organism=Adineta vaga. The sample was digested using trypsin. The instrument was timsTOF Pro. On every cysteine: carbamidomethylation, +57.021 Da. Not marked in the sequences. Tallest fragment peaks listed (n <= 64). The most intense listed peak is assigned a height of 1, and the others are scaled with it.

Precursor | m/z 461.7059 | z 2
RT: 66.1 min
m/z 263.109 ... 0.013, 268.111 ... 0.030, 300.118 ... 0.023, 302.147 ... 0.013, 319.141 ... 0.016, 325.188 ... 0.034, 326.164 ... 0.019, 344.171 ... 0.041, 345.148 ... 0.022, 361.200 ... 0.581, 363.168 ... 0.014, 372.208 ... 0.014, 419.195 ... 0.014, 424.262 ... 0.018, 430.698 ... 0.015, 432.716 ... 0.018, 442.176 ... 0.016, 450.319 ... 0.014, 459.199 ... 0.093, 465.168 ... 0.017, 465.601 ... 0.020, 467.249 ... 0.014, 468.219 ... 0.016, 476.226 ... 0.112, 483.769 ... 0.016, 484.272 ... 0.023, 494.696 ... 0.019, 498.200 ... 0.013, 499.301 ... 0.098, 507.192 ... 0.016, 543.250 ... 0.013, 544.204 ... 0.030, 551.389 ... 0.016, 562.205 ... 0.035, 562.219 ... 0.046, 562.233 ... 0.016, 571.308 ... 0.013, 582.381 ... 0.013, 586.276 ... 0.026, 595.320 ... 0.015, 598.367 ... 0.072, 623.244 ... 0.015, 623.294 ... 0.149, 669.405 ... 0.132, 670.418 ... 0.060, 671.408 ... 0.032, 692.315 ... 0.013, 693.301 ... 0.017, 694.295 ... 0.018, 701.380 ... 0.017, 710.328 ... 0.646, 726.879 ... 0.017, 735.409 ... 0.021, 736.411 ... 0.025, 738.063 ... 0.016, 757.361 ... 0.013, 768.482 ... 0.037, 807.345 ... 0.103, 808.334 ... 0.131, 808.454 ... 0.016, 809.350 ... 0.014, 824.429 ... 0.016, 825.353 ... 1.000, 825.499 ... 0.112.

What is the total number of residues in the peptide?
It contains 7 residues.

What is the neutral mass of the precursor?
Multiplying (m/z − 1.00728) by 2 gives a neutral mass of 921.397 Da.

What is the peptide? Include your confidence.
{"PDSFDWR": 0.99}

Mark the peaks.
825.353 (y6); 710.328 (y5); 361.200 (y2); 623.294 (y4); 808.334 (y6-NH3); 476.226 (y3); 807.345 (y6-H2O); 459.199 (y3-NH3); 562.219 (b5); 344.171 (y2-NH3); 544.204 (b5-H2O); 300.118 (b3); 693.301 (y5-NH3); 692.315 (y5-H2O)

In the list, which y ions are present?
y2, y3, y4, y5 and y6.

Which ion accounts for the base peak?
Ion: y6. m/z: 825.353. Corresponds to the last 6 residues (DSFDWR), charge 1+.

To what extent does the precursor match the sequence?
The computed m/z is 461.7063; the error is therefore -0.9 ppm.

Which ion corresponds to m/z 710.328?
That's y5 at m/z 710.328, in other words the last 5 residues (SFDWR), charge 1+.